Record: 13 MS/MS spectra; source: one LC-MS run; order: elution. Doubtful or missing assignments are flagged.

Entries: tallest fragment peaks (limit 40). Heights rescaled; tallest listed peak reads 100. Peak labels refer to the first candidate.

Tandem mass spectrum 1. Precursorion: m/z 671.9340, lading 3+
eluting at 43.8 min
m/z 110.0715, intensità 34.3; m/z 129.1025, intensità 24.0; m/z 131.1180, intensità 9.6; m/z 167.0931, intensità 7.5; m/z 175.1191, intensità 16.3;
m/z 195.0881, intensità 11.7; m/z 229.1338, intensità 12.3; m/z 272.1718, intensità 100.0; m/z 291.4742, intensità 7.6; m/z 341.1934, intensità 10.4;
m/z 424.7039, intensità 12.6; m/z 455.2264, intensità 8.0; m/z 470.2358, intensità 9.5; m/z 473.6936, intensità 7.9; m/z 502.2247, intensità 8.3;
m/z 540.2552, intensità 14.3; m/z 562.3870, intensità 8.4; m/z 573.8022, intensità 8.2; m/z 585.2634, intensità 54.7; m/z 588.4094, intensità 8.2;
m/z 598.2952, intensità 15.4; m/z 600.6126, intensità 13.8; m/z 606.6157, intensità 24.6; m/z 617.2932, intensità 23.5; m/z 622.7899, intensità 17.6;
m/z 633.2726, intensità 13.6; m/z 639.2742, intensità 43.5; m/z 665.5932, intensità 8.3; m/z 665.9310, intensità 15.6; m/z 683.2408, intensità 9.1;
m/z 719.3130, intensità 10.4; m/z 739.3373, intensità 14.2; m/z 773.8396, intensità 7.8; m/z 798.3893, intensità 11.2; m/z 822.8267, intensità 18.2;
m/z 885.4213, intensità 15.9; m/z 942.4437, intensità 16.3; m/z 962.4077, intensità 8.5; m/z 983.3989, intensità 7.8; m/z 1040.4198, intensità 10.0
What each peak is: 175.12 (y1), 272.17 (y2), 983.40 (y8), 1040.42 (y9), 502.22 (b4), 683.24 (b5), 798.39 (y7-H3PO4), 885.42 (y8-H3PO4), 942.44 (y9-H3PO4), 540.26 (y10-H3PO4++), 617.29 (y12-H3PO4++), 585.26 (b5-H3PO4), 739.34 (b7-H3PO4), 822.83 (b15-H3PO4++), 639.27 (prec-H3PO4+++), 665.93 (prec-H2O+++), 167.09 (int(GH-CO)), 195.09 (int(GH)), 110.07 (Imm-H)
Match: TERDT(ph)PGHGSGWAET(ph)PR 95%
Formula: C77H118N26O34P2; Calculated monoisotopic mass: 2012.7779 Da; Share of listed intensity explained: 64%; Backbone bonds with an ion: 6 of 16; Precursor neutral mass: 2012.780 Da

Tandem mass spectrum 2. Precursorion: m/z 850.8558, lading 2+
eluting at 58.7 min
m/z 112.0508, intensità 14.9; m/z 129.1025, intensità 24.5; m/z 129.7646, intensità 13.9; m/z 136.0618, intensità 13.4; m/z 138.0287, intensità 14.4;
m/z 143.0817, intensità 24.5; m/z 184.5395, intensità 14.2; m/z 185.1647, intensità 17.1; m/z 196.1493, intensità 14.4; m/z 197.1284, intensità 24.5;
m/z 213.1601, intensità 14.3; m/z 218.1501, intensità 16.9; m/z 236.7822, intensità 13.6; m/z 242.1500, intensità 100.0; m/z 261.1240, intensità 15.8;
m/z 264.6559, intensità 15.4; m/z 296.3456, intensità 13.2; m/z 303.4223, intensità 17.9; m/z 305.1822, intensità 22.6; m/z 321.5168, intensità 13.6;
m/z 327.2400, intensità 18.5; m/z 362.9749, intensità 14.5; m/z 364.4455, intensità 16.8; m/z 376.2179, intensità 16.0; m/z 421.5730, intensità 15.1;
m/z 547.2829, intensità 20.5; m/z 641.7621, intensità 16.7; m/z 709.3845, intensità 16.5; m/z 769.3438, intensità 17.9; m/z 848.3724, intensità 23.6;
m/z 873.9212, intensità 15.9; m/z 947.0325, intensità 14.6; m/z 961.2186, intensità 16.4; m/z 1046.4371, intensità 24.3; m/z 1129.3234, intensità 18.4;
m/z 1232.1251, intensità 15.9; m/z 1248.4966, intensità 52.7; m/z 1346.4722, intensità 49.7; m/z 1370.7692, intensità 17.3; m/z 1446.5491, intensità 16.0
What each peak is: 218.15 (y2), 305.18 (y3), 376.22 (y4), 547.28 (y6), 848.37 (y9), 1346.47 (y13), 143.08 (b2), 242.15 (b3), 129.10 (y1-H2O), 1046.44 (y11-H3PO4), 1248.50 (y13-H3PO4), 185.16 (int(VL-CO)), 213.16 (int(VL))
Match: AAVLSDS(ph)EDDAGNASAK 98%
Formula: C64H106N19O33P; Calculated monoisotopic mass: 1699.6938 Da; Share of listed intensity explained: 49%; Backbone bonds with an ion: 8 of 16; Precursor neutral mass: 1699.697 Da

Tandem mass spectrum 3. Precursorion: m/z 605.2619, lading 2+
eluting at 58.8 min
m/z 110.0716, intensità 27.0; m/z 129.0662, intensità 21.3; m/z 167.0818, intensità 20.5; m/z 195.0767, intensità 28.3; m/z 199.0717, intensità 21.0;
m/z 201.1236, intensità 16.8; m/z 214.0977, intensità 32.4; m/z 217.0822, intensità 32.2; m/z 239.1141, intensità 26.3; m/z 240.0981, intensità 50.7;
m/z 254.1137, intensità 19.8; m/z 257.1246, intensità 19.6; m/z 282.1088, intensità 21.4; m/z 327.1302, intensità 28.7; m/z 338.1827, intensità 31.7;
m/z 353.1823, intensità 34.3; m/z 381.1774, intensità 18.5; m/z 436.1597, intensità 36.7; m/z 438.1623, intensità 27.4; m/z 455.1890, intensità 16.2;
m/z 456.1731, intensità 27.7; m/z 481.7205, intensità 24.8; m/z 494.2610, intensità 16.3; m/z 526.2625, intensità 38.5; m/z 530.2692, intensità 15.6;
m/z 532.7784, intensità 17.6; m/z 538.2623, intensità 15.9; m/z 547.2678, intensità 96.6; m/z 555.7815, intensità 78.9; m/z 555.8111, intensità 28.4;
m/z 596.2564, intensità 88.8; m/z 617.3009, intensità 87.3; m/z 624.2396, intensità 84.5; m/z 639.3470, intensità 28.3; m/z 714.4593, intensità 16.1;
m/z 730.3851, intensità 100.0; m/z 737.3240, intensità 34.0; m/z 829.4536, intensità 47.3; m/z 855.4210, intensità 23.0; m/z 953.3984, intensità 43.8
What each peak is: 436.16 (y3), 624.24 (y5), 737.32 (y6), 953.40 (y8), 257.12 (b2), 201.12 (y2-H3PO4), 338.18 (y3-H3PO4), 526.26 (y5-H3PO4), 639.35 (y6-H3PO4), 855.42 (y8-H3PO4), 239.11 (b2-H2O), 240.10 (b2-NH3), 327.13 (b3-NH3), 455.19 (b4-H2O), 456.17 (b4-NH3), 596.26 (prec-H2O++), 199.07 (int(SE-H2O)), 217.08 (int(SE)), 110.07 (Imm-H)
Match: QQSEISTHS(ph)I 95%
Formula: C46H77N14O22P; Calculated monoisotopic mass: 1208.5074 Da; Share of listed intensity explained: 47%; Backbone bonds with an ion: 4 of 9; Precursor neutral mass: 1208.509 Da

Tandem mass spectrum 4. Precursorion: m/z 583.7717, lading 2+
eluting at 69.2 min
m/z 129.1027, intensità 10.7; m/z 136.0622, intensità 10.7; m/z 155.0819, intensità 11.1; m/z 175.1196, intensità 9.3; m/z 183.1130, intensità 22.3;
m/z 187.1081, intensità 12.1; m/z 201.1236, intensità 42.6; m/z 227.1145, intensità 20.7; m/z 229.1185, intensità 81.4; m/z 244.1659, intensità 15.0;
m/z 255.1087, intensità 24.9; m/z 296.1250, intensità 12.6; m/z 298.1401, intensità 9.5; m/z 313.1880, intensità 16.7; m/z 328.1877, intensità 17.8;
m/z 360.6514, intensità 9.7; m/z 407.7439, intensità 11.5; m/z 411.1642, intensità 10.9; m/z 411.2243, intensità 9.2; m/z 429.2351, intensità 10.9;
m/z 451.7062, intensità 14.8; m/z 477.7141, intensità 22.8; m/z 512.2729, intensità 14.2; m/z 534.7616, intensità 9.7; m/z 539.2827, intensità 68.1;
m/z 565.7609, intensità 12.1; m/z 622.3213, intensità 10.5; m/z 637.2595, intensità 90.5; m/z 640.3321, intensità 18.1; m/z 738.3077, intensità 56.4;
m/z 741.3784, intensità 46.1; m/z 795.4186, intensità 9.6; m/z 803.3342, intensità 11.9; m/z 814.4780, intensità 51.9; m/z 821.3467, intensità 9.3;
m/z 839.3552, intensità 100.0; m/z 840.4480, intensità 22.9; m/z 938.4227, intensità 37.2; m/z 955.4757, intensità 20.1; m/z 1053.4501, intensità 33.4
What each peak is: 244.17 (y2), 411.16 (y3), 637.26 (y5), 738.31 (y6), 839.36 (y7), 938.42 (y8), 1053.45 (y9), 229.12 (b2), 328.19 (b3), 429.24 (b4), 129.10 (y1-H2O), 313.19 (y3-H3PO4), 539.28 (y5-H3PO4), 640.33 (y6-H3PO4), 360.65 (y6-H2O++), 741.38 (y7-H3PO4), 821.35 (y7-H2O), 840.45 (y8-H3PO4), 955.48 (y9-H3PO4), 411.22 (b4-H2O), 512.27 (b5-H2O), 201.12 (a2)
Match: LDVTTPES(ph)PK 99%
Formula: C47H80N11O21P; Calculated monoisotopic mass: 1165.5268 Da; Share of listed intensity explained: 72%; Backbone bonds with an ion: 7 of 9; Precursor neutral mass: 1165.529 Da

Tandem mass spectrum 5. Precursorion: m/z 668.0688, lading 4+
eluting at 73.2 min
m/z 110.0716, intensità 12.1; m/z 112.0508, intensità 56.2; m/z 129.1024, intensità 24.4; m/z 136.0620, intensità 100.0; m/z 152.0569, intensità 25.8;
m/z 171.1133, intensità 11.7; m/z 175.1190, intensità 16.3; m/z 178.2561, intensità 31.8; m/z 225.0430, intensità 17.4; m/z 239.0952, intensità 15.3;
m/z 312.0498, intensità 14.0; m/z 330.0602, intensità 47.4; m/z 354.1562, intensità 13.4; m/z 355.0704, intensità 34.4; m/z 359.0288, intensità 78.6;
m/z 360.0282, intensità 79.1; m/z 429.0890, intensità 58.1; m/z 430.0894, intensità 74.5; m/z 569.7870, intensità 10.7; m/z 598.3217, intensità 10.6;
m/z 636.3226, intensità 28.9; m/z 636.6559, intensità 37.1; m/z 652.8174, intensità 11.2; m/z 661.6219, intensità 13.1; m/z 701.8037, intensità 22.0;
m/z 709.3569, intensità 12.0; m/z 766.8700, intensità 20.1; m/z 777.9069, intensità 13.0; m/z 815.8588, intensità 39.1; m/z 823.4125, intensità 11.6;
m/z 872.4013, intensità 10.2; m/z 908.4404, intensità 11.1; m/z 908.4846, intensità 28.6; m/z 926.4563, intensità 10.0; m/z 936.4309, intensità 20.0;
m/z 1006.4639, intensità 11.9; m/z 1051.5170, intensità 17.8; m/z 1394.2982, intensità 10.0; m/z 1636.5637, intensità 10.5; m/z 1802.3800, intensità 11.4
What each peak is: 1006.46 (y9), 701.80 (y13++), 815.86 (y15++), 872.40 (y16++), 936.43 (y18++), 926.46 (b10), 129.10 (y1-H2O), 354.16 (y6-H2O++), 908.48 (y9-H3PO4), 652.82 (y13-H3PO4++), 709.36 (y14-H3PO4++), 766.87 (y15-H3PO4++), 823.41 (y16-H3PO4++), 908.44 (b10-H2O), 110.07 (Imm-H)
Match: EKGPASVEGALDLSDGHPPSKS(ph)PEGK 50%; alternatively EKGPASVEGALDLSDGHPPS(ph)KSPEGK 10%; alternatively none of these 40%
Precursor neutral mass: 2668.246 Da

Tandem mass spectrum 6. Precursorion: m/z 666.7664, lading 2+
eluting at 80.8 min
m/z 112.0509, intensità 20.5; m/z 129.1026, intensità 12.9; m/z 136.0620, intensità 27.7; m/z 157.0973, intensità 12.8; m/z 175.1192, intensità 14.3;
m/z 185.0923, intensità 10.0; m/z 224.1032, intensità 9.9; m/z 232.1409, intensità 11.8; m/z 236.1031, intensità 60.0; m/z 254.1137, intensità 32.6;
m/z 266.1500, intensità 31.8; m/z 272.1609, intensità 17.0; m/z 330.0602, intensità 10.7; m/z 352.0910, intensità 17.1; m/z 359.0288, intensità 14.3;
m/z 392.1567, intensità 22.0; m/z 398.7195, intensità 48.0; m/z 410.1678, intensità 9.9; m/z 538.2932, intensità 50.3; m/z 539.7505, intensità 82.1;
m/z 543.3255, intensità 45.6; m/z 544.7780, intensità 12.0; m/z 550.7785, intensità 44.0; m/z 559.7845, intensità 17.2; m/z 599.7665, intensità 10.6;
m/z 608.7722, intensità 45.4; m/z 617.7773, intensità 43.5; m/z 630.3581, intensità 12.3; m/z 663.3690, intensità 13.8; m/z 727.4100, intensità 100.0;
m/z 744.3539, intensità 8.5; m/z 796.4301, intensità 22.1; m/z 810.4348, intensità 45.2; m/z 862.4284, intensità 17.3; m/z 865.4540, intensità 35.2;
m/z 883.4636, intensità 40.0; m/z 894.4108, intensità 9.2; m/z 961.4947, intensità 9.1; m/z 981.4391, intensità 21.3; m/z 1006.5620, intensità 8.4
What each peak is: 175.12 (y1), 232.14 (y2), 543.33 (y5), 630.36 (y6), 727.41 (y7), 894.41 (y8), 981.44 (y9), 539.75 (y10++), 352.09 (b3), 796.43 (y8-H3PO4), 398.72 (y8-H3PO4++), 883.46 (y9-H3PO4), 254.11 (b3-H3PO4), 617.78 (prec-H3PO4++), 157.10 (int(PS-CO)), 185.09 (int(PS)), 272.16 (int(TLG))
Match: SS(ph)PSS(ph)PSPTLGR 90%; alternatively S(ph)SPSS(ph)PSPTLGR 10%
Formula: C48H83N15O25P2; Calculated monoisotopic mass: 1331.5160 Da; Share of listed intensity explained: 50%; Backbone bonds with an ion: 8 of 11; Precursor neutral mass: 1331.518 Da

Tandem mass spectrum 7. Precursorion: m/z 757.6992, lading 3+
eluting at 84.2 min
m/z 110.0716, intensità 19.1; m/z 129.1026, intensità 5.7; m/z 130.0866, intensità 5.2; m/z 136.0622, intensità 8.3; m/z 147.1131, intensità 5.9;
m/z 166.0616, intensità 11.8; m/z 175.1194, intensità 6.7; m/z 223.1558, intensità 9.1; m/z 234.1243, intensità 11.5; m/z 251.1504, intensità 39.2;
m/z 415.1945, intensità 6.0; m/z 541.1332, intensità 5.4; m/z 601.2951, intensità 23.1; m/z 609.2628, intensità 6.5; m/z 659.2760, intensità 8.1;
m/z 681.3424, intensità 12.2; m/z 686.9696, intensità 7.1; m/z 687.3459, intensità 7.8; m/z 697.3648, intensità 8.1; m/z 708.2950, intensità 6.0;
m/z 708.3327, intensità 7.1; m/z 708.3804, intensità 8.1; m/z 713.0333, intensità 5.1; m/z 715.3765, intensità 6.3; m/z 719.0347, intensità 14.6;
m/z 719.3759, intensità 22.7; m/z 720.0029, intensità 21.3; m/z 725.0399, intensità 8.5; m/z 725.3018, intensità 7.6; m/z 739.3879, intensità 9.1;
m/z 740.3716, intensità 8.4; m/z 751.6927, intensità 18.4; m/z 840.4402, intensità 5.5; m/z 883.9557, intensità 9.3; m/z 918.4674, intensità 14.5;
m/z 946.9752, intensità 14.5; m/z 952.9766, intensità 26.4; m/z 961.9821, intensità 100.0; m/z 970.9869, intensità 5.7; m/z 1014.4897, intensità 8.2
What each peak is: 175.12 (y1), 1014.49 (y8), 719.38 (y12++), 840.44 (y14++), 883.96 (y15++), 720.00 (y18+++), 251.15 (b2), 918.47 (y16-H3PO4++), 961.98 (y17-H3PO4++), 223.16 (a2), 725.04 (prec-H3PO4+++), 751.69 (prec-H2O+++), 110.07 (Imm-H)
Match: LHSS(ph)SLELGPRPLEQENER 75%; alternatively LHSSS(ph)LELGPRPLEQENER 5%; alternatively none of these 20%
Precursor neutral mass: 2270.076 Da

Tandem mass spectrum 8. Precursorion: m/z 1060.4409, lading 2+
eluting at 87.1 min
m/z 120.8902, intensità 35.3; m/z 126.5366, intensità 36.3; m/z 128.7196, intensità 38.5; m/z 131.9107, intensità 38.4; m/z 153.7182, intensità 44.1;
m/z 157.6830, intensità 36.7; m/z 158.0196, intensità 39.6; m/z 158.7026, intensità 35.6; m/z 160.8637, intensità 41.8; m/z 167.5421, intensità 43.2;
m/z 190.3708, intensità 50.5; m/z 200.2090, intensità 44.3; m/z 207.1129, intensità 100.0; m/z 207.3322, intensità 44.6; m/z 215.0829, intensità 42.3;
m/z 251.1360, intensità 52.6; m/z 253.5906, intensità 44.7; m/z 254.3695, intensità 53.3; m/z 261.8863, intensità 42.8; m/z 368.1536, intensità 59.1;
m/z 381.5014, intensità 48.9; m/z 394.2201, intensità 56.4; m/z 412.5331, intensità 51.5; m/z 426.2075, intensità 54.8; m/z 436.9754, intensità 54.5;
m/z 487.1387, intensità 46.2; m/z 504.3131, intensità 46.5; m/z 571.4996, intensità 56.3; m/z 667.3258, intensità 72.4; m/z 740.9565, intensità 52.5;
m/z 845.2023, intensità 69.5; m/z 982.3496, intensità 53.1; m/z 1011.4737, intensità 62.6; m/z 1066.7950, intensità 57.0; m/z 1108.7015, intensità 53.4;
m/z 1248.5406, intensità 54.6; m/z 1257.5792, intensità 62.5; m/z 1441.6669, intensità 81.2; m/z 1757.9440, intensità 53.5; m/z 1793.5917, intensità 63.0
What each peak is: 667.33 (y7), 1257.58 (y13), 1441.67 (y15)
Match: S(ph)FNYSPSSSTSEVSSTSASK 25%; alternatively SFNYS(ph)PSSSTSEVSSTSASK 20%; alternatively SFNY(ph)SPSSSTSEVSSTSASK 15%; alternatively none of these 40%
Precursor neutral mass: 2118.867 Da

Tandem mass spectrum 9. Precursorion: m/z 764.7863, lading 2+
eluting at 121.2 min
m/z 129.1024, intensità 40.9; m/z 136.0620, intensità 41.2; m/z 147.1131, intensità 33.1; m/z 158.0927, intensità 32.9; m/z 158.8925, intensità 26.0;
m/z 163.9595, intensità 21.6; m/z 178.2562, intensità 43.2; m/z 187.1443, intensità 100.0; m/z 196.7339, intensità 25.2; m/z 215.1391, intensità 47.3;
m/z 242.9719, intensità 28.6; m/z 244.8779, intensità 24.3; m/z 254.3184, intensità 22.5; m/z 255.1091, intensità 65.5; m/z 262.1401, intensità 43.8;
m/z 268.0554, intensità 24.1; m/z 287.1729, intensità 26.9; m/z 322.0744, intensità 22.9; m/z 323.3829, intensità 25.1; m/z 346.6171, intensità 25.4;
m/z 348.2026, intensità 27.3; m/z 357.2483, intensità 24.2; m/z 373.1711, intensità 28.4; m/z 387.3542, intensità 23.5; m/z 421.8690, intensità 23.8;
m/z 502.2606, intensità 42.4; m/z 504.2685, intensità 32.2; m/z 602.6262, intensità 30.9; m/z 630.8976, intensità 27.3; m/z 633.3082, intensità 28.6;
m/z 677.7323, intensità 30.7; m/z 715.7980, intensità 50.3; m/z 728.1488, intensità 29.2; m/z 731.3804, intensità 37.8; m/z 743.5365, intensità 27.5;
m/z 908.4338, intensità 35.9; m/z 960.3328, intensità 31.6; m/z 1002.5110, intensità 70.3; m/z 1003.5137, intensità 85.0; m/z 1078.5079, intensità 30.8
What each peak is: 147.11 (y1), 262.14 (y2), 504.27 (y4), 633.31 (y5), 908.43 (y7), 129.10 (y1-H2O), 373.17 (y3-H2O), 1078.51 (y9-H3PO4), 255.11 (b3-H3PO4), 158.09 (a2), 715.80 (prec-H3PO4++)
Match: NAS(ph)T(ph)SFQELEDK 50%; alternatively NAS(ph)TS(ph)FQELEDK 50%
Precursor neutral mass: 1527.558 Da

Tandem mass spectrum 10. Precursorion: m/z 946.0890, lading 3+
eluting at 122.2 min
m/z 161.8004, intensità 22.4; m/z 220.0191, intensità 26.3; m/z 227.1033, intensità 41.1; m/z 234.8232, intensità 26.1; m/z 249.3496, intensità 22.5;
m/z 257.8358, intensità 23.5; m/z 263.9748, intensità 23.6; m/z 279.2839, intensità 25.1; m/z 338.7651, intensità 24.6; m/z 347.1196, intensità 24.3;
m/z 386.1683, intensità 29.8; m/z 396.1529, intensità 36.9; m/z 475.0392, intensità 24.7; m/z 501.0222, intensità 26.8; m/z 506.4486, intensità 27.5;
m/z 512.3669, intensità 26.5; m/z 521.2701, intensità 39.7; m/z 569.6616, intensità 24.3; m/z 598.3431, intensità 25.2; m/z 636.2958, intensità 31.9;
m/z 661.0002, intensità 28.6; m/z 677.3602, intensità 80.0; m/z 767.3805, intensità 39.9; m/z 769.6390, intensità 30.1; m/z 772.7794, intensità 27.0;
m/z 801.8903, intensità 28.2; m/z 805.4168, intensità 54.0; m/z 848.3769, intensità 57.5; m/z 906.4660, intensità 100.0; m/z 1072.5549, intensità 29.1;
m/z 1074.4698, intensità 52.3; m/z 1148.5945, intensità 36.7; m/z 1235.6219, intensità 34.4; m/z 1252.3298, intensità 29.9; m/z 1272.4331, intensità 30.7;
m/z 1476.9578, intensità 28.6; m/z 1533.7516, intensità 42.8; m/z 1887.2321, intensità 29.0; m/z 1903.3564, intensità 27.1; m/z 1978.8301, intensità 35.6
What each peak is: 677.36 (y6), 805.42 (y7), 906.47 (y8), 1148.59 (y10), 1235.62 (y11), 1533.75 (y14), 767.38 (y14++), 801.89 (y15-H3PO4++), 386.17 (int(PSNS))
Match: SQSSEGVSSLSSS(ph)PSNSLETQSQSLSR 35%; alternatively S(ph)QSSEGVSSLSSSPSNSLETQSQSLSR 30%; alternatively SQSS(ph)EGVSSLSSSPSNSLETQSQSLSR 10%; alternatively SQS(ph)SEGVSSLSSSPSNSLETQSQSLSR 10%; alternatively none of these 15%
Precursor neutral mass: 2835.245 Da

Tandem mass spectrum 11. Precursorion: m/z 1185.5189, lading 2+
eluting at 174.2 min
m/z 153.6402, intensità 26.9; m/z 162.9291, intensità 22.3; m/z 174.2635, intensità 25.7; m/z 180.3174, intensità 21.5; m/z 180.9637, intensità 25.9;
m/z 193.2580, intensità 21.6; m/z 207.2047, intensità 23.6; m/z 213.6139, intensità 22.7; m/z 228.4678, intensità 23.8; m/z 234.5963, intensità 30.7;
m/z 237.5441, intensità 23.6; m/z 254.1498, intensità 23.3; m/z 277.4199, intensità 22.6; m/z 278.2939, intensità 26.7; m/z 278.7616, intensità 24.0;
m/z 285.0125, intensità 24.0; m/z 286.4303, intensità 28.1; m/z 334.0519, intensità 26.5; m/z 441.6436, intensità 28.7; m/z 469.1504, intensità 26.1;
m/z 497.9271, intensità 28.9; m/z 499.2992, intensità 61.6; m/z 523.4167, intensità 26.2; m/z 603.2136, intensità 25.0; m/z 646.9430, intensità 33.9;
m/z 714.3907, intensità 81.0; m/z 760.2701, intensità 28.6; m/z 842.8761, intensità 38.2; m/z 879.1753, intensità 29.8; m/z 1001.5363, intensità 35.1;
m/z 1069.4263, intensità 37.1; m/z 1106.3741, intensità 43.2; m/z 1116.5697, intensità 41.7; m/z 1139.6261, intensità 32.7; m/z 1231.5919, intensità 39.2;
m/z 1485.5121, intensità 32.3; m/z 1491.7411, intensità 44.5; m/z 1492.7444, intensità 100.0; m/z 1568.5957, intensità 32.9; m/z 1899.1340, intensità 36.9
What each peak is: 499.30 (y4), 714.39 (y6), 1001.54 (y9), 1116.57 (y10), 1231.59 (y11), 1491.74 (y13)
Match: YSSC(cam)S(ph)TIFLDDSTVSQPNLR 45%; alternatively YSS(ph)C(cam)STIFLDDSTVSQPNLR 15%; alternatively YSSC(cam)ST(ph)IFLDDSTVSQPNLR 15%; alternatively YS(ph)SC(cam)STIFLDDSTVSQPNLR 15%
Precursor neutral mass: 2369.023 Da

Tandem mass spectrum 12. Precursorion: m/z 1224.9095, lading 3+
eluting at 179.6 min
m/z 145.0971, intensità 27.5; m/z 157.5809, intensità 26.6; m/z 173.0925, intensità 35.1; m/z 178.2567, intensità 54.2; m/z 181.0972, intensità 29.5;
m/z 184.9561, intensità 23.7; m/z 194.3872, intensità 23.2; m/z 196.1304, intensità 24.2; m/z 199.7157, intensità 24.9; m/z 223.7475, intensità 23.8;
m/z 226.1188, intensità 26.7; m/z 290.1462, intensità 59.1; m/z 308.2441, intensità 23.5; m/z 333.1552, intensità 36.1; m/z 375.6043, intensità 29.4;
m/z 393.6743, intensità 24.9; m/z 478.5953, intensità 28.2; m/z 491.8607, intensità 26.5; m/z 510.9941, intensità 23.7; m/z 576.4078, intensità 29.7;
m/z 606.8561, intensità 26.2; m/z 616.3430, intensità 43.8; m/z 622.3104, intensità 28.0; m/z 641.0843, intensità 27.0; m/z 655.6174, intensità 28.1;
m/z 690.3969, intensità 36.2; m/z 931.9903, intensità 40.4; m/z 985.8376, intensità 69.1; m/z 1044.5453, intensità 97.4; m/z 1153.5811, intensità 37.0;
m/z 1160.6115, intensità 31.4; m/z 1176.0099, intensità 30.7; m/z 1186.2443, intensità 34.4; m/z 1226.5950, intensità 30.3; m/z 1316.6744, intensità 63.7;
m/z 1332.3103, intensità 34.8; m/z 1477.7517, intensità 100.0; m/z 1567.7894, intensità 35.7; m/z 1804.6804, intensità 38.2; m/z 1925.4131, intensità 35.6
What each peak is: 290.15 (y2), 931.99 (y17++), 1044.55 (y19++), 1316.67 (y25++), 1477.75 (y28++), 173.09 (b2), 1567.79 (y30-H3PO4++), 145.10 (a2)
Match: TAST(ph)PT(ph)PPQTGGSLEPQPNGESPQVAVIIRPDDR 40%; alternatively TAS(ph)TPT(ph)PPQTGGSLEPQPNGESPQVAVIIRPDDR 10%; alternatively none of these 50%
Precursor neutral mass: 3671.707 Da

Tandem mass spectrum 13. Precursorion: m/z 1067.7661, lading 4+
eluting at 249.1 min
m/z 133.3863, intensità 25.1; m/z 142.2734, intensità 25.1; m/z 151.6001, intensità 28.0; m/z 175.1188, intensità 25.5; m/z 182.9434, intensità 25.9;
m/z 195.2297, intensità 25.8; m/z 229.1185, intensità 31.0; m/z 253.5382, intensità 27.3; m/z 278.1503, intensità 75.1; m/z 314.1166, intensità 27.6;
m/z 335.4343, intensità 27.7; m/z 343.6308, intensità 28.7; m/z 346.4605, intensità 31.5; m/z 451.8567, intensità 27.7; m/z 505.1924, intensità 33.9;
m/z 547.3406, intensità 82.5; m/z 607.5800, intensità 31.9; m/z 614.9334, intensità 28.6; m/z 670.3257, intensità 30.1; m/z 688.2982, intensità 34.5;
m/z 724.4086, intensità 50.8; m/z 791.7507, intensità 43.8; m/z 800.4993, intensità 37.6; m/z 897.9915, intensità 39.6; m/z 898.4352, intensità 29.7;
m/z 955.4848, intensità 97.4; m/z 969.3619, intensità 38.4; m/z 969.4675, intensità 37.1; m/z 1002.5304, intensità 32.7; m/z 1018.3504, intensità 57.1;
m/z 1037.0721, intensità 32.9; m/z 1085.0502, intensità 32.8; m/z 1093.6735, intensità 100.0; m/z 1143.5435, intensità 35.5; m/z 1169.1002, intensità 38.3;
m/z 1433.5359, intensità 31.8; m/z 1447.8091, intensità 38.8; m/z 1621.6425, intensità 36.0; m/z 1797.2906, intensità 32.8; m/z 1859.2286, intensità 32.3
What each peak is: 175.12 (y1), 800.50 (y8), 1093.67 (y11), 547.34 (y11++), 1447.81 (y14), 724.41 (y14++), 955.48 (y18++), 229.12 (b2), 688.30 (b6), 898.44 (b8), 969.47 (b9)
Match: VEC(cam)TPTPIAPSM(ox)LPAFS(ph)PAPPTPPTS(ph)PPC(cam)PPVVLSAAIAR 30%; alternatively VEC(cam)TPTPIAPS(ph)M(ox)LPAFSPAPPTPPTS(ph)PPC(cam)PPVVLSAAIAR 15%; alternatively VEC(cam)TPTPIAPSM(ox)LPAFSPAPPT(ph)PPTS(ph)PPC(cam)PPVVLSAAIAR 5%; alternatively none of these 50%
Precursor neutral mass: 4267.035 Da

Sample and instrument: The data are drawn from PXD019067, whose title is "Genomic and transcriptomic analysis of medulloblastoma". Origin (species): Mus musculus. Conditions of this sample: material: cerebellar neural progenitor cells (primary culture); extract: phosphopeptides. Cleavage enzyme: trypsin. Spectrometer: LTQ Orbitrap Elite.